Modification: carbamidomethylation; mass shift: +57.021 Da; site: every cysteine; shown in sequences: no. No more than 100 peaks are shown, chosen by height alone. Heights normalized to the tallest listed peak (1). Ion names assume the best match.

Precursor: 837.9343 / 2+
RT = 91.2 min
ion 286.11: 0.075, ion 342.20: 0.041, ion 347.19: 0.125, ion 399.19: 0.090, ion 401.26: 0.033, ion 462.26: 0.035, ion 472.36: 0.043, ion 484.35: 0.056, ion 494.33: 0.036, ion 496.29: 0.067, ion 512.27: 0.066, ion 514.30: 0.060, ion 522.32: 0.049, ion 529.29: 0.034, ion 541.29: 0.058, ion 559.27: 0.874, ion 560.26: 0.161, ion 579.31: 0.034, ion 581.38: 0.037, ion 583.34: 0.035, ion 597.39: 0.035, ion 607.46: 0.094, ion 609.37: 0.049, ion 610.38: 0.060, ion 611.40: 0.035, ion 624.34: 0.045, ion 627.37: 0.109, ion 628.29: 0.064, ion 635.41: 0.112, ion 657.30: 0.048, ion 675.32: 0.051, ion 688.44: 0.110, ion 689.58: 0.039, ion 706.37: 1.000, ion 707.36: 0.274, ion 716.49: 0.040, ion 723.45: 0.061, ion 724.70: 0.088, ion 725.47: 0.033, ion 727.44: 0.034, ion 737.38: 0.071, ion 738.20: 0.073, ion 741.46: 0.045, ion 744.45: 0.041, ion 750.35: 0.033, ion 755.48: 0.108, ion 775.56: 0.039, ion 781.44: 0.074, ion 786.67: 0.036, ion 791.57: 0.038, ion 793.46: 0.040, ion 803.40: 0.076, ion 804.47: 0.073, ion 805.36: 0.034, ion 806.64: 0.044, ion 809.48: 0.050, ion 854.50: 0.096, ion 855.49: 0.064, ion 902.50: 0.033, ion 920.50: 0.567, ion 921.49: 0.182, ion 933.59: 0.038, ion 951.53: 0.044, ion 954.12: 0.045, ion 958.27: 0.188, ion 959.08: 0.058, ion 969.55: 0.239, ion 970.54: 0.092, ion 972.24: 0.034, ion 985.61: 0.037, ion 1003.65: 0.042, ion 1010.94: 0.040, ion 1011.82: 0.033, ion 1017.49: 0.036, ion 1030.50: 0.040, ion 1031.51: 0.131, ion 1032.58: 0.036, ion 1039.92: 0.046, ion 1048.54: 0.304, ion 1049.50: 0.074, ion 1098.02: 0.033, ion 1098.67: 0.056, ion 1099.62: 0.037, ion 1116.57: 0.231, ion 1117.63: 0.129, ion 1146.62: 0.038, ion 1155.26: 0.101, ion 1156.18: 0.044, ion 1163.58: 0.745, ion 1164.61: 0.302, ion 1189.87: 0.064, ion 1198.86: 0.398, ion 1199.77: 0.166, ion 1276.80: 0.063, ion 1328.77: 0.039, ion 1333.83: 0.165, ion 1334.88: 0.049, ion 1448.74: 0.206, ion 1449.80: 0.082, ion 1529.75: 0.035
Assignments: 706.37: y6; 559.27: y5; 1163.58: y10; 920.50: y8; 1048.54: y9; 1164.61: y10 M+1; 707.36: y6 M+1; 969.55: b9; 1116.57: b10; 1448.74: y13; 921.49: y8 M+1; 1333.83: y12; 560.26: y5 M+1; 1031.51: y9-NH3; 1117.63: b10 M+1; 347.19: y3; 688.44: y6-H2O; 627.37: b6; 755.48: b7; 854.50: b8; 970.54: b9 M+1; 399.19: b4; 1449.80: y13 M+1; 803.40: y7-H2O; 1049.50: y9 M+1; 781.44: y14²⁺; 737.38: b7-H2O; 512.27: b5; 855.49: b8 M+1; 1276.80: y11; 541.29: y5-H2O; 484.35: a5; 1334.88: y12 M+1; 609.37: b6-H2O; 951.53: b9-H2O; 342.20: b3; 1030.50: y9-H2O; 1328.77: b12; 689.58: y6-H2O M+1; 1146.62: y10-NH3; 1032.58: y9-NH3 M+1; 494.33: b5-H2O; 462.26: y4; 727.44: a7; 902.50: y8-H2O
Top candidate: LLDGLDQVDFPDSLK
How sure: 0.99
Elemental formula: C75H119N17O26
Bonds covered: 12 of 14
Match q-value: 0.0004
Protein's organism: Mesomycoplasma hyopneumoniae
Order taken from the database: S13-K15

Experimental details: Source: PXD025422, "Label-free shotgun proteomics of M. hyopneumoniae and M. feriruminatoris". Organisms in this study: Mesomycoplasma hyopneumoniae 232 and Mycoplasma feriruminatoris. Sample conditions: strain: 232; material: cells; medium: Hayflick medium without glucose with 0.5% sodium pyruvate; time: 48 h growth. Proteins were cut into peptides with trypsin. The peptide ions were fragmented by CID; the mass spectrometer was LTQ Orbitrap Velos. MS2 resolution: low (0.5 m/z tolerance).